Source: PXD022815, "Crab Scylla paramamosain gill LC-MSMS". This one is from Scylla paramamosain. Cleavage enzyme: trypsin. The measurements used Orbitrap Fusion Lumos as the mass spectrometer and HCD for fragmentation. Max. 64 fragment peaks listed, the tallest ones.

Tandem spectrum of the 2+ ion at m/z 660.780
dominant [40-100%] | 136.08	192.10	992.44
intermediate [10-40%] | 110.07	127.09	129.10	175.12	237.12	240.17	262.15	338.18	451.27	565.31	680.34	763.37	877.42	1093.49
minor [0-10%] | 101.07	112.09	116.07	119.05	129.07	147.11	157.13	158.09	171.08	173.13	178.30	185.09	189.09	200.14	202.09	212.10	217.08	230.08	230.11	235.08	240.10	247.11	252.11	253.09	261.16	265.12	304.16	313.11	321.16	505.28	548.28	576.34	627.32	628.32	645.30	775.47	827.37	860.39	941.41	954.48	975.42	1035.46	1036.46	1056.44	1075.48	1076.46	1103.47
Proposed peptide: YTDNM(ox)DNIYR
Match probability: 0.99
PTMs: oxidation on M5; Formula: C55H81N15O21S; Monoisotopic mass: 1319.5452 Da; Matched intensity: 58%; Cleavages seen: 8 of 9; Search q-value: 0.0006; Stretches of unproven order: Y1-T2
Fragment ions:
136.08: imm. Y
992.44: y8-CH4SO
565.31: y4
175.12: y1
877.42: y7-CH4SO
338.18: y2
680.34: y5
237.12: a2
1093.49: y9-CH4SO
763.37: y6-CH4SO
451.27: y3
321.16: y2-NH3
158.09: y1-NH3
265.12: b2
230.08: DN internal
548.28: y4-NH3
247.11: b2-H2O
217.08: TD internal
941.41: y7
1056.44: y8
827.37: y6
189.09: TD-CO internal
112.09: imm. R-NH3